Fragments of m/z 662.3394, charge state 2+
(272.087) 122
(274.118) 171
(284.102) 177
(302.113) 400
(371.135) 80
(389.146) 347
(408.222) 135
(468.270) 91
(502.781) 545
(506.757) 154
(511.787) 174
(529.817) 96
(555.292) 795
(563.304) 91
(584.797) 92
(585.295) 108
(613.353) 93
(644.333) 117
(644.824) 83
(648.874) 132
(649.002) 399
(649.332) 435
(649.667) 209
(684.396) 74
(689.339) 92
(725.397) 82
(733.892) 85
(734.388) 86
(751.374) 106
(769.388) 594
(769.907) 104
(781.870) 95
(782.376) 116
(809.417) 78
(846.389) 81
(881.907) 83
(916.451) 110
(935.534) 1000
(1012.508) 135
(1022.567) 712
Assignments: 935.534 (y8); 555.292 (y4); 1022.567 (y9); 769.388 (b7); 502.781 (y9-H2O^2+); 302.113 (b2); 389.146 (b3); 284.102 (b2-H2O); 511.787 (y9^2+); 274.118 (a2); 408.222 (y3); 916.451 (b8); 751.374 (b7-H2O); 468.270 (y8^2+); 725.397 (y6); 371.135 (b3-H2O)
Proposed peptide: DWSPLAVFFNK (confidence 0.99)
Chemical formula: C65H90N14O16
Error: -1.3 ppm
Matched intensity: 64%
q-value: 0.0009

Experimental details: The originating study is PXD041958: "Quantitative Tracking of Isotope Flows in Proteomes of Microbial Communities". Sample details: organism: acid mine drainage microbial community; material: biofilm; time: time point 0; setting: laboratory bioreactor, 40 °C, aerobic. Enzymatic digestion was performed using trypsin. Acquisition: CID on LTQ Orbitrap Velos.